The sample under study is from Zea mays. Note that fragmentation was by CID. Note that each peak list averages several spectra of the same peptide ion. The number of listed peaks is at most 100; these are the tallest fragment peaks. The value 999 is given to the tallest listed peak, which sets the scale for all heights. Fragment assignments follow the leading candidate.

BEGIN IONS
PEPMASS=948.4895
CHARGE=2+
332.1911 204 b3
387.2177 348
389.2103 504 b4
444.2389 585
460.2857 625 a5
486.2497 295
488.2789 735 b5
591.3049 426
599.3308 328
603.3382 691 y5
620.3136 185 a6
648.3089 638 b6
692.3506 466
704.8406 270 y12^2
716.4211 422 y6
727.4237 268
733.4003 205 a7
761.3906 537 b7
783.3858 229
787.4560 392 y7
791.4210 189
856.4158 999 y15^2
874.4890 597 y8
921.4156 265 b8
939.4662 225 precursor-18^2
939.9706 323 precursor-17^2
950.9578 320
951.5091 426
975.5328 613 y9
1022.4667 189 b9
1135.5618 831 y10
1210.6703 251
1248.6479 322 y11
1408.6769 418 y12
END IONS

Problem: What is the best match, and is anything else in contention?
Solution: ALFGVC(+57.02)LC(+57.02)TSAINQLTK
Confidence in the match: 0.99

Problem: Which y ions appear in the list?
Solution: y5, y6, y7, y8, y9, y10, y11, y12 and y15.

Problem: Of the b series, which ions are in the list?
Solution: b3, b4, b5, b6, b7, b8 and b9.

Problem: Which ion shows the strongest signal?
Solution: Peak at m/z 856.4158, assigned y15^2: the last 15 residues (FGVCLCTSAINQLTK), charge 2+.

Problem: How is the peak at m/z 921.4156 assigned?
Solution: The peak at m/z 921.4156 comes from b8, that is, the first 8 residues (ALFGVCLC), charge 1+.